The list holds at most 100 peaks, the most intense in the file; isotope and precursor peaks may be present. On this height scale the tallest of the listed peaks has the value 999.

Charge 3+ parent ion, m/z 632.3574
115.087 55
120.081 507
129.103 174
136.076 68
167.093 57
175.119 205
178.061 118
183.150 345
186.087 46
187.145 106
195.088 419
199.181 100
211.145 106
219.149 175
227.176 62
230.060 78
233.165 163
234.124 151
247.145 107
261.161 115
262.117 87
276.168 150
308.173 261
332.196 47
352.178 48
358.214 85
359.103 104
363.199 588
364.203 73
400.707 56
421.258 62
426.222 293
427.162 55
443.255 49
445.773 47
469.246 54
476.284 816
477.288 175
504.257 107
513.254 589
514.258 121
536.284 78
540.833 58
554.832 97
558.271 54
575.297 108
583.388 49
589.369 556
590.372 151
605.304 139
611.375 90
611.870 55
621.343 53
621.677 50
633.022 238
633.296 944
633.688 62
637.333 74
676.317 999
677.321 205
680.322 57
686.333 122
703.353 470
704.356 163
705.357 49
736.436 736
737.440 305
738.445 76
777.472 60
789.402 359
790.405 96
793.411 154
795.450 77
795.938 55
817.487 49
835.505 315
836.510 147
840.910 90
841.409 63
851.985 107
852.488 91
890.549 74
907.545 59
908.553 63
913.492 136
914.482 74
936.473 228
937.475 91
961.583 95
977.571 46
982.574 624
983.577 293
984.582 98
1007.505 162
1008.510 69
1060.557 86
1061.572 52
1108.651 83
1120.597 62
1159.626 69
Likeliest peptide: KNFGQQPIFVFLLSTR
Estimated probability: 0.99
Calculated monoisotopic mass: 1894.0465 Da
Mass error: +2.0 ppm
Organism: Homo sapiens
Precursor neutral mass: 1894.050 Da
Peak assignments:
immonium F: 120.081
y1: 175.119
internal-PI-CO: 183.150
internal-GQ: 186.087
internal-LL-CO: 199.181
internal-PI: 211.145
internal-FV-CO: 219.149
internal-LL: 227.176
internal-IF-CO: 233.165
internal-NF-CO: 234.124
internal-FV: 247.145
internal-IF: 261.161
internal-NF: 262.117
y2: 276.168
b6++: 352.178
internal-PIF: 358.214
y3: 363.199
y3 isotope: 364.203
b7++: 400.707
y4: 476.284
y4 isotope: 477.288
b5-NH3: 558.271
b5: 575.297
y5: 589.369
y5 isotope: 590.372
b6-NH3: 686.333
b6: 703.353
b6 isotope: 704.356
b6 2nd isotope: 705.357
y6: 736.436
y6 isotope: 737.440
y6 2nd isotope: 738.445
y7-H2O: 817.487
y7: 835.505
y7 isotope: 836.510
b8: 913.492
y8: 982.574
y8 isotope: 983.577
y8 2nd isotope: 984.582
b9: 1060.557
b10: 1159.626

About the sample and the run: organism=Homo sapiens. Method used for fragmentation: HCD.